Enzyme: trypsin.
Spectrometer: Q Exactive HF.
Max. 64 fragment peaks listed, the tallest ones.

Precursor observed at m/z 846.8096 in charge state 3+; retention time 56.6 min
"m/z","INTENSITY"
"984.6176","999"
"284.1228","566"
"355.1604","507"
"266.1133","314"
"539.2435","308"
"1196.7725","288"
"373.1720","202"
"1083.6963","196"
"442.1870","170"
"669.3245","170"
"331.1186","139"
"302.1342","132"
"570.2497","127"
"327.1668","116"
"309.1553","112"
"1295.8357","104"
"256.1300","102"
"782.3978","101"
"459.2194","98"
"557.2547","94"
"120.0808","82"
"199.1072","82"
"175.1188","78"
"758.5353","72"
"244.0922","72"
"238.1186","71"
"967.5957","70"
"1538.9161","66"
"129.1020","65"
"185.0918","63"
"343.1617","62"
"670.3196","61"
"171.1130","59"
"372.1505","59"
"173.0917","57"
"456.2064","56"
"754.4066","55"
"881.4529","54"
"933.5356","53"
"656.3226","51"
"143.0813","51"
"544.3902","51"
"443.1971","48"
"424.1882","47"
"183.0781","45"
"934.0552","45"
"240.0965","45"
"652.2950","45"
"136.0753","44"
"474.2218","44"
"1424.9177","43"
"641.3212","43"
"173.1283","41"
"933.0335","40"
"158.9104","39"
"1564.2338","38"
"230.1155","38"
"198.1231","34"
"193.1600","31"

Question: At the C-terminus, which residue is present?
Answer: The residue is arginine (R).

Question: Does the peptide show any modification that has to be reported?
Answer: Yes, this peptide has acetylation on the N-terminus.

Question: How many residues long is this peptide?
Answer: 23 amino acid residues.

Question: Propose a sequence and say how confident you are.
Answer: {"[Acetyl]-ASTATTVPTQDQVLVPETLLKKR": 0.99}

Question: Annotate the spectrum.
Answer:
internal PT-CO 171.1130
a2 173.0917
y1 175.1188
b2-H2O 183.0781
internal PT 199.1072
internal TQ 230.1155
internal QD 244.0922
b3-H2O 284.1228
b3 302.1342
internal PTQ-H2O 309.1553
internal PTQ 327.1668
internal DQV 343.1617
b4-H2O 355.1604
internal QDQ 372.1505
b4 373.1720
b5-H2O 456.2064
b5 474.2218
y4 544.3902
b6-H2O 557.2547
internal PTQDQ 570.2497
b7-H2O 656.3226
y6 758.5353
y16^2 933.0335
y16^2 iso1 933.5356
y8-NH3 967.5957
y8 984.6176
y9 1083.6963
y10 1196.7725
y11 1295.8357
y13 1538.9161

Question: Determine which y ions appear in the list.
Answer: y1, y4, y6, y8, y9, y10, y11, y13 and y16.

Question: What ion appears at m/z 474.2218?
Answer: Peak m/z 474.2218 -> b5: the first 5 residues (ASTAT), charge 1+.